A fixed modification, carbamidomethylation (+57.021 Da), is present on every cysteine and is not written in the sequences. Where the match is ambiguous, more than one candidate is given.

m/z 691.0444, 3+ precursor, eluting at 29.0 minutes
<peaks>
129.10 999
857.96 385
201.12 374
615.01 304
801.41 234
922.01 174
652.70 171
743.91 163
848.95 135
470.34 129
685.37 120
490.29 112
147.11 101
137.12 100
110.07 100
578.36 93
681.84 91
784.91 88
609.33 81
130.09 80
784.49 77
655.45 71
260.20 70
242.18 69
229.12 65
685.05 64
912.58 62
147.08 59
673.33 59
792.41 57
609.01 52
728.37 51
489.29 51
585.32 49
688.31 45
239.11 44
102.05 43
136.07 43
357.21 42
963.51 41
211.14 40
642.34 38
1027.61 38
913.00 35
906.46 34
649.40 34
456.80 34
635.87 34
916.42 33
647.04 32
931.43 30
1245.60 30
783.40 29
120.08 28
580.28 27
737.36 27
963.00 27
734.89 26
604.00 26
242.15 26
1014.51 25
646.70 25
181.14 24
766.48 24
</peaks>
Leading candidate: DIKLDSEDKDKEGKPLLK
Confidence in the match: high
PTMs: none; Molecular formula: C90H155N23O32; Theoretical neutral mass: 2070.1208 Da; Matched intensity: 73%; Protein's organism: Homo sapiens
What each peak is:
y1-H2O	129.10
y15++	857.96
a2	201.12
y16+++	615.01
y16++	922.01
y17+++	652.70
y13++	743.91
y15-H2O++	848.95
y4	470.34
p-NH3+++	685.37
y1	147.11
y10++	578.36
y1-NH3	130.09
y7	784.49
y6	655.45
y2	260.20
y2-H2O	242.18
b2	229.12
p-H2O+++	685.05
y8	912.58
b14-H2O++	792.41
b5	585.32
imm. E	102.05
b3	357.21
b17++ 13C	963.51
internal PL	211.14
y9	1027.61
y16-H2O++	913.00
b16++	906.46
y8++	456.80
y11++	635.87
b8	916.42
b10++	580.28
b13++	737.36
b17++	963.00
y13-H2O++	734.89
y7-H2O	766.48

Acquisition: The biological source of the sample is Homo sapiens. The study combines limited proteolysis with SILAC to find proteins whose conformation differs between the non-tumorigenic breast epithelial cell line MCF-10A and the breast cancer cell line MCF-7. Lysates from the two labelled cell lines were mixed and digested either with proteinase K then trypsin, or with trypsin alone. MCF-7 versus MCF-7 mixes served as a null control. The sample: material: cell lysate; method: SILAC, Q Exactive; silac pair: MCF-10A vs MCF-7. Peptides were fragmented with HCD.